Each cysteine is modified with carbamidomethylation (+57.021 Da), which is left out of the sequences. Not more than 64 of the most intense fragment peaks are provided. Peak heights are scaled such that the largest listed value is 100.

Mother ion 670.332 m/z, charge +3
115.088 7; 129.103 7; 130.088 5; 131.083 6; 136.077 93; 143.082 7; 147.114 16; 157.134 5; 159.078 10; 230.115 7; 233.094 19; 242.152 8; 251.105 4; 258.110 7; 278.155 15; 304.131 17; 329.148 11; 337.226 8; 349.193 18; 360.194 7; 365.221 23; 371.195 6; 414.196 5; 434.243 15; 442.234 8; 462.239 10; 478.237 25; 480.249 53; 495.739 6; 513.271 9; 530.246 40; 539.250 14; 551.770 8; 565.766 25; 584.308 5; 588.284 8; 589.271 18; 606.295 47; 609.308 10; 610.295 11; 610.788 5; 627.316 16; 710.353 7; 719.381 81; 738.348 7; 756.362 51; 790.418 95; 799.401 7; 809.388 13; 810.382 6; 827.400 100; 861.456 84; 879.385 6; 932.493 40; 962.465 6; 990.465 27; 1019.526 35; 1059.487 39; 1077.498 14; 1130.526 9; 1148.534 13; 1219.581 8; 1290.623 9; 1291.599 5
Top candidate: PGPLDFEAYSAAALQEAMK (secure, 99%)
Formula: C90H137N21O29S; Theoretical neutral mass: 2007.9612 Da; Backbone bonds with an ion: 15 of 18; Source protein: F-BAR domain only protein 1 (FCHO1, O14526); Protein positions: 263-281; Taxon: Homo sapiens; Observed mass: 2007.974 Da; Stretches of unproven order: P1-L4
Labelled peaks: 115.088 (internal AA-CO), 129.103 (y1-H2O+), 130.088 (y1-NH3+), 131.083 (internal SA-CO), 136.077 (immonium Y), 143.082 (internal AA), 147.114 (y1+), 159.078 (internal SA), 230.115 (internal SAA), 233.094 (internal YS-H2O), 242.152 (internal LQ), 251.105 (internal YS), 258.110 (internal QE), 278.155 (y2+), 329.148 (internal QEA), 337.226 (a4+), 349.193 (y3+), 360.194 (y6++), 365.221 (b4+), 371.195 (internal LQE), 442.234 (internal ALQE), 462.239 (b5-H2O+), 478.237 (y4+), 480.249 (b5+), 588.284 (y5-H2O+), 589.271 (y5-NH3+), 606.295 (y5+), 609.308 (b6-H2O+), 627.316 (b6+), 719.381 (y6+), 738.348 (b7-H2O+), 756.362 (b7+), 790.418 (y7+), 799.401 (a8+), 809.388 (b8-H2O+), 827.400 (b8+), 861.456 (y8+), 932.493 (y9+), 962.465 (a9+), 990.465 (b9+), 1019.526 (y10+), 1059.487 (b10-H2O+), 1077.498 (b10+), 1130.526 (b11-H2O+), 1148.534 (b11+), 1219.581 (b12+)

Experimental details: Taxon: Homo sapiens. Enzyme used for proteolysis: trypsin. The method of fragmentation was HCD.